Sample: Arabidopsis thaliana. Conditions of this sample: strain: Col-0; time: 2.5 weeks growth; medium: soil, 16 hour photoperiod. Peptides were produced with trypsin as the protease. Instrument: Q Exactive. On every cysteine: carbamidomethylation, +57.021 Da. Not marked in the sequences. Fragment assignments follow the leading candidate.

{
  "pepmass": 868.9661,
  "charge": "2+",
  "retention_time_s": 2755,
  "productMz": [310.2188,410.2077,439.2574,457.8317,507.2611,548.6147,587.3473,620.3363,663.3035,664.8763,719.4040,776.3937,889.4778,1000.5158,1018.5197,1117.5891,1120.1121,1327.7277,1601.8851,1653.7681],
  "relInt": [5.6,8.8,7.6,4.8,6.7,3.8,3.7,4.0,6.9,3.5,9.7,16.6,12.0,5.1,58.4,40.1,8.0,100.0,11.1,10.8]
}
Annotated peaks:
410.2077: b4
439.2574: PLVE internal
507.2611: b5
620.3363: b6
663.3035: y6
719.4040: b7
776.3937: y7
889.4778: y8
1000.5158: y9-18
1018.5197: y9
1117.5891: y10
1327.7277: y12
Candidate: (pyro)-QAVQPLVEILNTGSER - 0.90
Modifications: cyclisation to pyroglutamate on the N-terminus | Chemical formula: C75H125N21O26 | Calculated monoisotopic mass: 1735.9105 Da | Share of listed intensity explained: 84% | Backbone bonds with an ion: 7 of 15 | Observed mass: 1735.918 Da